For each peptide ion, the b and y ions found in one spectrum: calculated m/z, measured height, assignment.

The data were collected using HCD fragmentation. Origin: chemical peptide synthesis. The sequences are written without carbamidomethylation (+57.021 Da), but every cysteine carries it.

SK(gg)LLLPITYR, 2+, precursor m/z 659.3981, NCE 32
175.119	5	y1
330.177	19	b2
338.182	2	y2
439.230	4	y3
443.261	27	b3
552.314	2	y4
556.345	15	b4
615.882	3	y9^2
649.367	100	y5
669.429	13	b5
762.451	53	y6
875.535	75	y7
988.619	97	y8

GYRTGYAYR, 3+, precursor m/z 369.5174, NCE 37
175.119	78	y1
189.100	2	b3^2
221.092	7	b2
338.182	63	y2
377.193	18	b3
409.219	100	y3
443.730	17	y7^2
478.241	16	b4
525.262	4	y8^2
535.262	25	b5
572.283	14	y4
629.304	10	y5
698.326	6	b6
730.352	11	y6

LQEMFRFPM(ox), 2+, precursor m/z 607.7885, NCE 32
166.053	14	y1
242.150	43	b2
263.106	35	y2
371.193	15	b3
410.174	7	y3
566.276	19	y4
713.344	28	y5
805.403	11	b6
844.384	39	y6
952.471	9	b7
973.427	100	y7
1101.486	4	y8

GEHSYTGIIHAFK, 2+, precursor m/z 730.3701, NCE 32
147.113	31	y1
187.071	7	b2
294.181	54	y2
324.130	100	b3
365.218	58	y3
411.162	52	b4
423.193	3	b8^2
479.735	1	b9^2
502.277	74	y4
548.265	65	b10^2
568.809	2	y10^2
574.226	13	b5
583.783	48	b11^2
615.361	29	y5
637.338	71	y11^2
675.273	13	b6
701.859	2	y12^2
732.295	15	b7
785.467	32	y7
845.379	37	b8
886.515	48	y8
958.463	50	b9
1049.578	49	y9
1095.522	11	b10
1136.610	81	y10
1166.559	10	b11
1273.669	4	y11
1313.627	2	b12

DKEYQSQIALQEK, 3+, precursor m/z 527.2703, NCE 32
147.113	8	y1
244.129	9	b2
259.153	1	y4^2
276.155	13	y2
294.671	1	y5^2
332.650	8	b5^2
351.213	1	y6^2
373.172	11	b3
376.167	5	b6^2
404.214	15	y3
440.196	1	b7^2
517.298	36	y4
536.235	17	b4
588.335	100	y5
664.294	17	b5
701.419	63	y6
751.326	8	b6
829.478	8	y7
879.384	22	b7
916.510	9	y8
992.468	1	b8

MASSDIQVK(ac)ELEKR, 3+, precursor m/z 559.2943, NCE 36
175.119	32	y1
203.085	26	b2
303.214	29	y2
472.282	20	y7^2
536.311	8	y8^2
545.341	32	y4
592.854	10	y9^2
650.367	10	y10^2
674.383	43	y5
737.399	26	y12^2
772.918	21	y13^2
844.489	100	y6
943.557	87	y7
1071.616	62	y8
1184.700	10	y9

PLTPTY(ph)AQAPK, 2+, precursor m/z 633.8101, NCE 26
147.113	1	y1
211.144	47	b2
244.166	14	y2
312.192	58	b3
315.203	3	y3
429.691	2	y7^2
443.261	1	y4
478.218	28	y8^2
514.298	2	y5
528.742	35	y9^2
757.328	2	y6
858.376	4	y7
952.418	1	b8
955.428	100	y8
1023.455	5	b9
1056.476	40	y9
1169.560	4	y10

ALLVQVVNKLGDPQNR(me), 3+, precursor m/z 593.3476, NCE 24
185.128	30	b2
264.648	17	y4^2
298.213	36	b3
303.178	1	y2
322.162	4	y5^2
397.281	15	b4
471.262	4	y8^2
483.311	16	b9^2
525.340	6	b5
528.289	57	y4
539.853	4	b10^2
568.364	2	b11^2
577.817	32	y10^2
624.408	10	b6
625.877	4	b12^2
627.352	43	y11^2
643.316	9	y5
691.381	100	y12^2
700.337	40	y6
740.915	73	y13^2
797.457	67	y14^2
813.421	5	y7
837.519	3	b8
965.614	9	b9
1055.559	1	y9
1078.698	2	b10
1250.747	5	b12

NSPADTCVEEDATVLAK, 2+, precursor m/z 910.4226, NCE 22
147.113	1	y1
202.082	3	b2
218.150	3	y2
331.234	5	y3
370.172	2	b4
430.302	1	y4
485.199	3	b5
586.247	3	b6
602.387	2	y6
717.414	2	y7
746.277	1	b7
809.885	100	y15^2
845.346	3	b8
846.457	3	y8
853.401	7	y16^2
975.499	7	y9
1074.568	3	y10
1234.598	6	y11
1335.646	5	y12
1450.673	3	y13
1489.611	1	b14
1521.710	1	y14
1618.763	2	y15

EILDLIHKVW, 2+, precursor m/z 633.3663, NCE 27
205.097	100	y1
243.134	16	b2
304.166	12	y2
432.261	9	y3
471.245	9	b4
512.303	14	y8^2
531.321	10	b9^2
569.319	20	y4
682.404	10	y5
910.515	11	y7
1023.599	20	y8

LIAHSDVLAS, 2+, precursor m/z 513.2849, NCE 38
106.050	55	y1
177.087	53	y2
227.175	7	b2
298.213	2	b3
319.169	6	b6^2
435.271	19	b4
522.303	10	b5
637.330	71	b6
736.399	100	b7
849.483	17	b8
920.520	1	b9

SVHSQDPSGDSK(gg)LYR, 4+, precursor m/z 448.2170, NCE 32
175.119	28	y1
187.108	5	b2
270.132	4	b5^2
324.167	31	b3
327.646	15	b6^2
338.182	77	y2
347.206	3	y4^2
376.172	8	b7^2
379.528	2	y9^3
390.722	12	y5^2
411.199	14	b4
448.235	9	y6^2
451.266	100	y3
476.746	6	y7^2
520.262	10	y8^2
539.257	19	b5
568.788	34	y9^2
654.284	61	b6
693.404	12	y4
780.436	21	y5
895.463	13	y6
952.485	21	y7
1039.517	38	y8

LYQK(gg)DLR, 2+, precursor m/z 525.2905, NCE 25
175.119	9	y1
277.155	30	b2
288.203	55	y2
387.217	29	y5^2
403.230	13	y3
405.213	10	b3
468.749	54	y6^2
645.368	39	y4
647.351	4	b4
762.378	30	b5
773.426	100	y5
875.462	5	b6
936.490	16	y6

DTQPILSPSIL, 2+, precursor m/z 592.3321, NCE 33
132.102	100	y1
217.082	27	b2
245.186	92	y2
345.140	27	b3
429.271	54	y4
442.193	25	b4
516.303	78	y5
555.277	39	b5
668.361	47	b6
755.393	38	b7
839.524	13	y8
939.478	18	b9